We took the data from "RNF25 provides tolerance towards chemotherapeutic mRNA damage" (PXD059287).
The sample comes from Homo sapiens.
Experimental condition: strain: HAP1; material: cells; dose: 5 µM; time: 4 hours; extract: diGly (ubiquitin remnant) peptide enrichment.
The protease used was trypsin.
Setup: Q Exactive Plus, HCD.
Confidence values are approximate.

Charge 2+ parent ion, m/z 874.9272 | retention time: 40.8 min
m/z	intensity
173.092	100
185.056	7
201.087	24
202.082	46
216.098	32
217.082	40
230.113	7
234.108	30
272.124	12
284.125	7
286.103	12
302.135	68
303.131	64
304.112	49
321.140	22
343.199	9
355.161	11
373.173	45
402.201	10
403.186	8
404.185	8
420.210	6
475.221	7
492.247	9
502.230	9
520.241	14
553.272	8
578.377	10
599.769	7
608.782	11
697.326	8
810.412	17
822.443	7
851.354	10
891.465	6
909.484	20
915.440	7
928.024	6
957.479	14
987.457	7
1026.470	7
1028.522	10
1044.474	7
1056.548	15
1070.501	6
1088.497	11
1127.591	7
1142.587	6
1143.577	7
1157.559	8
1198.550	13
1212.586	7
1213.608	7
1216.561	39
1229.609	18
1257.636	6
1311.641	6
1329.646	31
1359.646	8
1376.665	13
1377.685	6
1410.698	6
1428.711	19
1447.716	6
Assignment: TAEAFSDEK[Label:13C(6)15N(2)]TQIVSNT (prob. 99%)
Precursor error: +2.4 ppm
Matched intensity: 80%
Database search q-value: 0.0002
Protein's organism: Homo sapiens
Stretches of unproven order: T1-A2, D7-E8, N15-T16
Assigned peaks:
  173.092 b2
  201.087 internal AE
  202.082 internal SN
  216.098 y2-H2O
  217.082 y2-NH3
  230.113 internal TQ
  234.108 y2
  272.124 internal AEA
  284.125 b3-H2O
  302.135 b3
  303.131 y3-H2O
  304.112 y3-NH3
  321.140 y3
  343.199 internal TQI
  355.161 b4-H2O
  373.173 b4
  402.201 y4-H2O
  403.186 y4-NH3
  420.210 y4
  492.247 a5
  502.230 b5-H2O
  520.241 b5
  599.769 b11-H2O²⁺
  608.782 b11²⁺
  851.354 b8
  987.457 b9
  1070.501 b10-H2O
  1088.497 b10
  1142.587 y10
  1198.550 b11-H2O
  1212.586 y11-NH3
  1216.561 b11
  1229.609 y11
  1311.641 b12-H2O
  1329.646 b12
  1359.646 y12-NH3
  1376.665 y12
  1410.698 b13-H2O
  1428.711 b13
  1447.716 y13